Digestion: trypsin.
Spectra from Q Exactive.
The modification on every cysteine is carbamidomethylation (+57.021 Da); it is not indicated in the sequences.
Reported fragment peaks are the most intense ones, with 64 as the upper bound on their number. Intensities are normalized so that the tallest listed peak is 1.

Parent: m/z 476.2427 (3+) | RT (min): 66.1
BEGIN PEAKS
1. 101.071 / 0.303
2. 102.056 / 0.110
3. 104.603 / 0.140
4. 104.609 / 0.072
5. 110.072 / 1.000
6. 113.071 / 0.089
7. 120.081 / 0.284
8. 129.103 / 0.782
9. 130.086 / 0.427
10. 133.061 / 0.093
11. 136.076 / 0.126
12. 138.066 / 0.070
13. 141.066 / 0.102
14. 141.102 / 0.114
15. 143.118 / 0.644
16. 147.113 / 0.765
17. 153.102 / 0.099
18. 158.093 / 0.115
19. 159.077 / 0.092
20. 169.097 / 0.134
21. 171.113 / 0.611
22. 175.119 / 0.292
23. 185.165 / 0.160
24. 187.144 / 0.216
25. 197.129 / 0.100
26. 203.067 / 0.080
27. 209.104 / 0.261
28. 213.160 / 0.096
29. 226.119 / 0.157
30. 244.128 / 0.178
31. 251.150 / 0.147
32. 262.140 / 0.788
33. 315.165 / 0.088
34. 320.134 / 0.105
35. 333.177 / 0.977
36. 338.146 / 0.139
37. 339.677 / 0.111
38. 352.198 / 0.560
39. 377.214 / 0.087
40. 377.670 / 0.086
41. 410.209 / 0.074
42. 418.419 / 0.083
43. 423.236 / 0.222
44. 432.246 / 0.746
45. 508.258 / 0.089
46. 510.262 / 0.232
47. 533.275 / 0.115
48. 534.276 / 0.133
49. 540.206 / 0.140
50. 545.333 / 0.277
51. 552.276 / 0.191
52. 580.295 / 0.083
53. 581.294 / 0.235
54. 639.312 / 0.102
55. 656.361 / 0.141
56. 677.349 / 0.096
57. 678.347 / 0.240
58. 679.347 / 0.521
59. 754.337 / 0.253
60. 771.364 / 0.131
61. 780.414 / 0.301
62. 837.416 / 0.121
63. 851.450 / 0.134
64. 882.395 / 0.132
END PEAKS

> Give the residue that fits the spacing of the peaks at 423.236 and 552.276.
The residue mass of glutamate (E) is 129.043, which matches the gap of 129.040.

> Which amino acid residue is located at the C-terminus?
K, lysine.

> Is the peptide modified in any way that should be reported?
No modification to report.

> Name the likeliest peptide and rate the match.
TLHAESDQLVADK
P(correct): 0.99

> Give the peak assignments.
immonium H 110.072 | y3 333.177 | y2 262.140 | y1-H2O 129.103 | y1 147.113 | y4 432.246 | int. VA-CO 143.118 | int. VA 171.113 | b3 352.198 | y1-NH3 130.086 | immonium Q 101.071 | y5 545.333 | int. HA 209.104 | b7 754.337 | b4 423.236 | a2 187.144 | b5 552.276 | y2-H2O 244.128 | int. LV-CO 185.165 | int. LH 251.150 | y6-NH3 656.361 | int. HAE 338.146 | b8 882.395 | immonium E 102.056 | int. HAE-H2O 320.134 | b6 639.312 | b2-H2O 197.129 | int. LV 213.160 | y3-H2O 315.165 | b7++ 377.670 | int. SD 203.067